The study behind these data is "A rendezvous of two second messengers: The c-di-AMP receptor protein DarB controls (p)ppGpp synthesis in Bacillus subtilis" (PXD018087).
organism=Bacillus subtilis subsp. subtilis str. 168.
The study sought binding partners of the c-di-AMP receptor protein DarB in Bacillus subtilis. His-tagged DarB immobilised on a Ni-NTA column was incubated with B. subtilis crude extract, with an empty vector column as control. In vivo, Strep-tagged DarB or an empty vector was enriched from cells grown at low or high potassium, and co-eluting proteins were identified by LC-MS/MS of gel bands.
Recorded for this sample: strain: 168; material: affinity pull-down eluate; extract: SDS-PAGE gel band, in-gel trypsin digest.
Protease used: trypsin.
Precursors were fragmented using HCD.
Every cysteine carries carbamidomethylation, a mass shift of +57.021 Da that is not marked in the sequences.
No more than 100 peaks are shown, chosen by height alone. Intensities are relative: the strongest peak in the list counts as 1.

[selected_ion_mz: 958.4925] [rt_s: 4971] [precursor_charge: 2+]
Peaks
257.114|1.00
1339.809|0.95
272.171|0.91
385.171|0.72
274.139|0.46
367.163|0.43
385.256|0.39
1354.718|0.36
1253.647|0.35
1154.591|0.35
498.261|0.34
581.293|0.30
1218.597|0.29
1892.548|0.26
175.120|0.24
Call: (+27.99)-LDQITVEEVM(+15.99)LTDIPR
Confidence: 0.40
Lower-ranked matches: another sequence or form - 0.60
Precursor neutral mass: 1914.970 Da
Peak annotations: 175.120 y1, 257.114 b2, 272.171 y2, 367.163 b3-H2O, 385.171 b3, 385.256 y3, 498.261 b4, 581.293 b5-H2O, 1218.597 y10, 1354.718 y12-CH4SO